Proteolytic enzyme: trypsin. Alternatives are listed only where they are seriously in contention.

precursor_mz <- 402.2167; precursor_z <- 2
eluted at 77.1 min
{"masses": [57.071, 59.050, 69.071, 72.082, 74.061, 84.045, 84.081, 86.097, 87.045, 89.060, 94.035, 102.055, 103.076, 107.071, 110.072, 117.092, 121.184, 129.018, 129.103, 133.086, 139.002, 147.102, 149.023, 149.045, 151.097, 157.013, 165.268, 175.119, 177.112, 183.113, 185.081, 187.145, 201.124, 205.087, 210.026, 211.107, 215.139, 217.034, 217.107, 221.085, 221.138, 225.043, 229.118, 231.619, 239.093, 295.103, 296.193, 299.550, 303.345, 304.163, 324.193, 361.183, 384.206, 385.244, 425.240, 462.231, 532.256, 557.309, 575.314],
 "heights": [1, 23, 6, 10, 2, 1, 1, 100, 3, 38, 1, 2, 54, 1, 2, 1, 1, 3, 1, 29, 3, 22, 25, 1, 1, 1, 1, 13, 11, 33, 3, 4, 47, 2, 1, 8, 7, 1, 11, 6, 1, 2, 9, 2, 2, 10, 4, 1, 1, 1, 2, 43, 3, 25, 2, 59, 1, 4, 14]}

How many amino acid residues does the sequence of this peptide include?
7 residues.

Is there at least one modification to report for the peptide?
No.

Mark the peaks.
  175.119 y1
  304.163 y2
  361.183 y3
  462.231 y4
  231.619 y4++
  575.314 y5
  229.118 b2
  557.309 y5-H2O
  211.107 b2-H2O
  324.193 b3-H2O
  425.240 b4-H2O
  102.055 a1
  201.124 a2
  187.145 IT-CO internal
  215.139 IT internal
  72.082 immonium V
  74.061 immonium T
  84.045 immonium E-H2O
  86.097 immonium L/I

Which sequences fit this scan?
EVITGER
ID confidence: 0.98